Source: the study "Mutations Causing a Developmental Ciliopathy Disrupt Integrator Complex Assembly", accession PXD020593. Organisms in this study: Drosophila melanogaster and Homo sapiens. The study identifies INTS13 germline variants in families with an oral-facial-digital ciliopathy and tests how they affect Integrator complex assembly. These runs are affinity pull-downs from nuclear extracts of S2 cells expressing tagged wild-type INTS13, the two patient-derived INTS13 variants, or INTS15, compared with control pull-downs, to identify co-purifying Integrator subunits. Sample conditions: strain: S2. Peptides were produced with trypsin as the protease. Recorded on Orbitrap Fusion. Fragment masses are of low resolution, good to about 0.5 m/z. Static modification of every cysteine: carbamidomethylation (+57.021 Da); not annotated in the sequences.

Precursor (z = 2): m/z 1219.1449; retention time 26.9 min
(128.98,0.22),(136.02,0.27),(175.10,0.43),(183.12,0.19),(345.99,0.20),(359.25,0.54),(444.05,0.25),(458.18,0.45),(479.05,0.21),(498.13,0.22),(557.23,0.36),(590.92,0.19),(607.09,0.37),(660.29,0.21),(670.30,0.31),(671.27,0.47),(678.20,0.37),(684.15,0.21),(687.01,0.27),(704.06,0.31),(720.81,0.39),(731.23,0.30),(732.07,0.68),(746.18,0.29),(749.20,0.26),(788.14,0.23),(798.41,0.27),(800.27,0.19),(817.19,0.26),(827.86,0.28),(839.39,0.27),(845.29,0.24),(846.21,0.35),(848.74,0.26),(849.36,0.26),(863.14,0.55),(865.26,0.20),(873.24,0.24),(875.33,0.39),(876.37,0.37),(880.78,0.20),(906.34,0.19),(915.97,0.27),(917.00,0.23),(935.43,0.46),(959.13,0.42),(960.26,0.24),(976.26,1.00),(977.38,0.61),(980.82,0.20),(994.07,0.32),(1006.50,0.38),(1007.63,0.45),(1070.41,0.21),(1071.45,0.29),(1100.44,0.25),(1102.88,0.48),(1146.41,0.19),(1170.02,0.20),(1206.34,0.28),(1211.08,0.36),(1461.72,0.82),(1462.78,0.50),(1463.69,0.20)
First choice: YANEEAANLPGTTVAHQLVVAIR
Est. probability: 99%
Next best: none found
Chemical formula: C107H173N31O34
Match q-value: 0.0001
From protein: Nuclear cap-binding protein subunit 1 (Cbp80, Q7K4N3)
Precursor neutral mass: 2436.275 Da
Order not shown by the fragments: Y1-E5, P10-V14, A21-I22
Annotated peaks: 175.10 y1; 359.25 y3; 458.18 y4; 557.23 y5; 670.30 y6; 798.41 y7; 935.43 y8; 1006.50 y9; 1461.72 y14; 788.14 y15++; 915.97 y18++; 607.09 b5; 678.20 b6; 749.20 b7; 863.14 b8; 976.26 b9; 660.29 b6-H2O; 732.07 b7-NH3; 845.29 b8-H2O; 846.21 b8-NH3; 731.23 b7-H2O or y14++; 977.38 b9 iso1; 1462.78 y14 iso1